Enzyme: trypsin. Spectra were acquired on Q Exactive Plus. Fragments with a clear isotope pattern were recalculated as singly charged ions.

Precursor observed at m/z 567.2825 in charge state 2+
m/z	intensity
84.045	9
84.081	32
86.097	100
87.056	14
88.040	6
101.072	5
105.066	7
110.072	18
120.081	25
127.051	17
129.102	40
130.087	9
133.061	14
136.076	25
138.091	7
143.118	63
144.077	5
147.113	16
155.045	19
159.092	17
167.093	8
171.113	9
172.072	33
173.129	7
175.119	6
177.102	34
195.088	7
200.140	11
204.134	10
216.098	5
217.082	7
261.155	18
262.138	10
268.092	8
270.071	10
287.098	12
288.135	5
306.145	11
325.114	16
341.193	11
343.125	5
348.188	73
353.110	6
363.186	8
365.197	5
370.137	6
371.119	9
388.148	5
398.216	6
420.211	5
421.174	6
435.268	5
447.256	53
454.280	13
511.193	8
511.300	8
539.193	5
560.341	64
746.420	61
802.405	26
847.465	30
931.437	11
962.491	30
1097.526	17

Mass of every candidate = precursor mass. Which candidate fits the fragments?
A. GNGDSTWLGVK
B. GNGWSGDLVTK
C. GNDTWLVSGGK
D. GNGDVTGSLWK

(C)
Matching the b and y ions to the spectrum gives 3 for A, 3 for B, 12 for C and 3 for D.

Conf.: near certain
What each peak is: 84.081 (Imm-K-NH3) | 86.097 (Imm-L/I) | 87.056 (Imm-N) | 88.040 (Imm-D) | 129.102 (y(1)-H2O) | 130.087 (y(1)-NH3) | 144.077 (a(2)) | 147.113 (y(1)) | 155.045 (b(2)-NH3) | 159.092 (Imm-W) | 172.072 (b(2)) | 204.134 (y(2)) | 217.082 (int. DT) | 261.155 (y(3)) | 270.071 (b(3)-NH3) | 287.098 (b(3)) | 288.135 (int. TW) | 348.188 (y(4)) | 365.197 (y(7)-NH3²⁺) | 370.137 (b(4)-H2O) | 371.119 (b(4)-NH3) | 388.148 (b(4)) | 447.256 (y(5)) | 560.341 (y(6)) | 746.420 (y(7)) | 847.465 (y(8)) | 962.491 (y(9))